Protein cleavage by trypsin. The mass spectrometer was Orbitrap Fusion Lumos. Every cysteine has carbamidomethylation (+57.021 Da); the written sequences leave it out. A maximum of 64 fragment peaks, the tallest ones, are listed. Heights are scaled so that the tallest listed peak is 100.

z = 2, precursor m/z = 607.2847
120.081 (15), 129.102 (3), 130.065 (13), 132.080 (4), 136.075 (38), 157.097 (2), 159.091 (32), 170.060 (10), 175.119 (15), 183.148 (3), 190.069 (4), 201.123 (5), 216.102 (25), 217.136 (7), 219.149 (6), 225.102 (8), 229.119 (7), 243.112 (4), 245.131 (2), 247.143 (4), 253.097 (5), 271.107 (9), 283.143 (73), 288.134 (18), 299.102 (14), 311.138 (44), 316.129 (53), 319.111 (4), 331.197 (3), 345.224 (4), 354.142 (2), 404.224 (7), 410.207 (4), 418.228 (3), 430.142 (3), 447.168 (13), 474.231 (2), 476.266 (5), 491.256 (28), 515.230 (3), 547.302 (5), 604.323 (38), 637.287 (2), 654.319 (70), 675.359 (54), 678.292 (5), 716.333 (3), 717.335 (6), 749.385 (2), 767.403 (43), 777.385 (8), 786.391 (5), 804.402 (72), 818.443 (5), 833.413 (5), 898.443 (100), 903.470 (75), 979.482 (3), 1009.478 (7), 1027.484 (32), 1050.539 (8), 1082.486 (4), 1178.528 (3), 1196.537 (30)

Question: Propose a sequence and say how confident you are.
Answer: WEMIYSGATR - near certain

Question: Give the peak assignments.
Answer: {"Imm-Y": 136.075, "Imm-W": 159.091, "y1": 175.119, "internal MI-CO": 217.136, "internal MI": 245.131, "a2": 288.134, "b2": 316.129, "y4": 404.224, "b3": 447.168, "y5-NH3": 474.231, "y5": 491.256, "y6-NH3": 637.287, "y6": 654.319, "y7": 767.403, "y8": 898.443, "y9-H2O": 1009.478, "y9": 1027.484}
Further peaks fit a co-eluting peptide: YFVEAGAMAVR (2+), giving b2 311.138, y3 345.224, b3 410.207, y4 476.266, y5 547.302, y6 604.323, y7 675.359, y8 804.402, y9 903.470, y10 1050.539